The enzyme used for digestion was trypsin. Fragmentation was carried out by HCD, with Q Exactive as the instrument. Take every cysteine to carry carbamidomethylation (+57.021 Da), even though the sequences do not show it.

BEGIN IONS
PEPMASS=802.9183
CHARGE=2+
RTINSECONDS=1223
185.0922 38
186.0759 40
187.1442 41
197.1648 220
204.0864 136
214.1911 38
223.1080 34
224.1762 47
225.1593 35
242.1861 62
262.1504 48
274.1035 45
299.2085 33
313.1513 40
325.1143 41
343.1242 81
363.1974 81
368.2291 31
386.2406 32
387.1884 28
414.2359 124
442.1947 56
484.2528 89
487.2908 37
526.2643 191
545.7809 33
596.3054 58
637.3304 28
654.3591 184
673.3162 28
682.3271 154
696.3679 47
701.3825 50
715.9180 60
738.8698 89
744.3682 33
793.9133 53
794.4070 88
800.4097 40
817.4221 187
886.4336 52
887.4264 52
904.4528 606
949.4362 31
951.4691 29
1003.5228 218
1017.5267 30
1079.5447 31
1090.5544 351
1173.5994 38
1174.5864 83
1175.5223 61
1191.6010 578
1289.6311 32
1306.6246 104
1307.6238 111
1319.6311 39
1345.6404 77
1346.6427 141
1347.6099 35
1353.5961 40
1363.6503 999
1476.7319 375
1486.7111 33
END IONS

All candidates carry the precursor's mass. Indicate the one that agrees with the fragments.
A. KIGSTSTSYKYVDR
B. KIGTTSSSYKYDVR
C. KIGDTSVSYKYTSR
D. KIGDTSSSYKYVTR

Answer: C
b and y ions that find a matching peak: 9 for A, 7 for B, 21 for C and 13 for D.

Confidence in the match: confident, 99%
Fragment matches:
y12+ 1363.6503
y7+ 904.4528
y10+ 1191.6010
y13+ 1476.7319
y9+ 1090.5544
y8+ 1003.5228
y4+ 526.2643
y6+ 817.4221
y5+ 654.3591
y12++ 682.3271
b4+ 414.2359
y11+ isotope 1307.6238
y11+ 1306.6246
y13++ 738.8698
prec-NH3++ 794.4070
y10-NH3+ 1174.5864
y3+ 363.1974
y12-H2O+ 1345.6404
b2+ 242.1861
y10++ 596.3054
prec-H2O++ 793.9133
y7-NH3+ 887.4264
y7-H2O+ 886.4336
b7+ 701.3825
y2+ 262.1504
b2-H2O+ 224.1762
internal GDT 274.1035
a2+ 214.1911
y10-H2O+ 1173.5994
b2-NH3+ 225.1593
y9++ 545.7809
b3+ 299.2085
a4+ 386.2406
b9+ 951.4691
y12-H2O++ 673.3162
internal IGDT 387.1884
y5-NH3+ 637.3304